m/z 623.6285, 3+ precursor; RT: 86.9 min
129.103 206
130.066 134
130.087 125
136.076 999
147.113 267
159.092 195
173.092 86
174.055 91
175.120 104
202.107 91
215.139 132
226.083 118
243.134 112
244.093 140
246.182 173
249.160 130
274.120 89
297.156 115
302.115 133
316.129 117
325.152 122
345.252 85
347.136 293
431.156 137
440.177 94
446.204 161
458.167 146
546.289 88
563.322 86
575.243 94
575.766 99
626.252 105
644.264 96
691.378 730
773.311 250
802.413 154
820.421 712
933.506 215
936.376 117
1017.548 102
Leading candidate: ENVDWEYLEGAW[+31.9898]VVK
ID confidence: 90%
Modifications: dioxidation on W12
Formula: C86H121N19O28
Calculated monoisotopic mass: 1867.8628 Da
Error: +0.4 ppm
Bond coverage: 10 of 14
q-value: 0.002
Source protein: Adhesin domain-containing protein (Esi_0024_0144, D8LJ91)
Organism: Ectocarpus siliculosus
Measured neutral mass: 1867.864 Da
Ion assignments: y1 = 147.113, y2 = 246.182, y3 = 345.252, y4 = 563.322, y6 = 691.378, y7 = 820.421, y8 = 933.506, b2 = 244.093, b5 = 644.264, b6 = 773.311, b7 = 936.376, y1-H2O = 129.103, y1-NH3 = 130.087, y4-NH3 = 546.289, y7-H2O = 802.413, b2-H2O = 226.083, b3-H2O = 325.152, b4-H2O = 440.177, b5-H2O = 626.252, LE-CO internal = 215.139, LE internal = 243.134, DW-CO internal = 274.120, DW internal = 302.115, WE internal = 316.129, GAW[+31.9898] internal = 347.136, DWE internal = 431.156, GAW[+31.9898]V internal = 446.204, Y immonium = 136.076, W immonium = 159.092

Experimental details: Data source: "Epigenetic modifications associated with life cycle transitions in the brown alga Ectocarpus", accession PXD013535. The sample analysed here came from Ectocarpus siliculosus. The sample: strain: Ec32; material: histones from isolated nuclei; extract: acid-extracted histones, SDS-PAGE gel band, protease digest. Protease: trypsin. Instrument used: Q Exactive HF-X. Fragmentation used: HCD.